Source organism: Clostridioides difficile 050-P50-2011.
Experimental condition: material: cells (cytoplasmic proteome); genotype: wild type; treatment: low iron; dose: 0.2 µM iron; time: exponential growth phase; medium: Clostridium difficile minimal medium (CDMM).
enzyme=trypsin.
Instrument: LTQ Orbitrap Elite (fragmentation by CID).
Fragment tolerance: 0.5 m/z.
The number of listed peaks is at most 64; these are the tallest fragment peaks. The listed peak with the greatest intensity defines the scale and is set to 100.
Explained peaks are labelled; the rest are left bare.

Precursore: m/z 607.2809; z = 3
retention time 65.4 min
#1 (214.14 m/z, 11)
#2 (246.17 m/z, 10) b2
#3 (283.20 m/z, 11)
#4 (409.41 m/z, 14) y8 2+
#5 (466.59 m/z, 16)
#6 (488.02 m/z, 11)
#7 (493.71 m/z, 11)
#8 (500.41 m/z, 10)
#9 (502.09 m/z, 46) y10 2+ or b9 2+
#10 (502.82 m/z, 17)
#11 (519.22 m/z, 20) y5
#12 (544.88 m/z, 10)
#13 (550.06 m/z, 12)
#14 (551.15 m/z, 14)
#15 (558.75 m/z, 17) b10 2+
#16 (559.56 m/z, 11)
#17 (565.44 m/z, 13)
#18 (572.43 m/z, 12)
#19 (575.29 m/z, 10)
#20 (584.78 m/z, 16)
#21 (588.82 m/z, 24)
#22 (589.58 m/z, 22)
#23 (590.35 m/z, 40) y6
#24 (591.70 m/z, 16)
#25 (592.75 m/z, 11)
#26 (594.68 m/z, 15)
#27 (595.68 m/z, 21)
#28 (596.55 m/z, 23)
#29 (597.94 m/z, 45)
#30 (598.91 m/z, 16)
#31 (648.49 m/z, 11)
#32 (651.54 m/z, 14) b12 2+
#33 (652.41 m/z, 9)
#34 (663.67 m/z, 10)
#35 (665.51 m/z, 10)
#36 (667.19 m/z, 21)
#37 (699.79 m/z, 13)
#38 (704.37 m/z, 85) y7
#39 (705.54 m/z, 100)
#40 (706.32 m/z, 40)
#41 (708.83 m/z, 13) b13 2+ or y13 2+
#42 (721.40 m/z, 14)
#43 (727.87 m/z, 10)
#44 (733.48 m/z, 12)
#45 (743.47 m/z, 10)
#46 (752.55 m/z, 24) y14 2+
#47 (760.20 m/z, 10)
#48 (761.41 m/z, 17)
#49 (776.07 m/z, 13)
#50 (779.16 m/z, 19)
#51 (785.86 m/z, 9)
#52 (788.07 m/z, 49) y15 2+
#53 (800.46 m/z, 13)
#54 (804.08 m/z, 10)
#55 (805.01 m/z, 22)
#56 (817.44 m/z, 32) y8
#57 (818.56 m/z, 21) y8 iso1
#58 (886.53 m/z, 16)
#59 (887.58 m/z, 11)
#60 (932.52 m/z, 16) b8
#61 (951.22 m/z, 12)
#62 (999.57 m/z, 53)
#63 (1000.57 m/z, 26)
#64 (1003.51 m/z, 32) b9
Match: NMASIDWNALNADAEGK - firm, 99%
Chemical formula: C76H118N22O28S | Calculated monoisotopic mass: 1818.8207 Da | Error: +0.1 ppm | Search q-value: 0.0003 | Neutral mass: 1818.821 Da | Stretches of unproven order: N1-M2, S4-N8, D13-K17